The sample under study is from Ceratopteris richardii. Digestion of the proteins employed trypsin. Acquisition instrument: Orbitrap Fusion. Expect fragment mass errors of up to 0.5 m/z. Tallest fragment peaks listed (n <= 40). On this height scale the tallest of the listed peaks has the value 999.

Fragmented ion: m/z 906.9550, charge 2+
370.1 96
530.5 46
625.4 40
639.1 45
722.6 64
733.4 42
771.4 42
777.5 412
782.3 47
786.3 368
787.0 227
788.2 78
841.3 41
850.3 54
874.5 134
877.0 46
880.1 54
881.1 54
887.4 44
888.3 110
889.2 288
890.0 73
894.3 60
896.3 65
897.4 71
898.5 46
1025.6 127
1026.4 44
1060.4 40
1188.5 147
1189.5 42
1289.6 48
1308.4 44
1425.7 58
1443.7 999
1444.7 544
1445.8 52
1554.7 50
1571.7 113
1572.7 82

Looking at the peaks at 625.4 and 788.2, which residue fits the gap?
The separation is 162.8, consistent with tyrosine (Y) at residue mass 163.1.

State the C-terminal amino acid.
K, that is, lysine.

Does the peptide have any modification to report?
No.

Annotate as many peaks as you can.
m/z 733.4: y7
m/z 896.3: y8 +Y
m/z 1025.6: y9 +E
m/z 1188.5: y10 +Y
m/z 1289.6: y11 +T
m/z 1443.7: y13 +PG
m/z 722.6: y13++
m/z 1571.7: y14 +Q
m/z 786.3: y14++
m/z 850.3: y15++ +Q
m/z 370.1: b3 +LQQ
m/z 625.4: b6 +PGT
m/z 788.2: b7 +Y
m/z 1308.4: b11
m/z 1425.7: y13-H2O
m/z 1554.7: y14-NH3
m/z 777.5: y14-H2O++
m/z 841.3: y15-H2O++
m/z 771.4: b7-NH3
m/z 1026.4: y9 isotope
m/z 1189.5: y10 isotope
m/z 1444.7: y13 isotope
m/z 1572.7: y14 isotope

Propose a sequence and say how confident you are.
{"LQQPGTYEYLDSITGK": 0.99}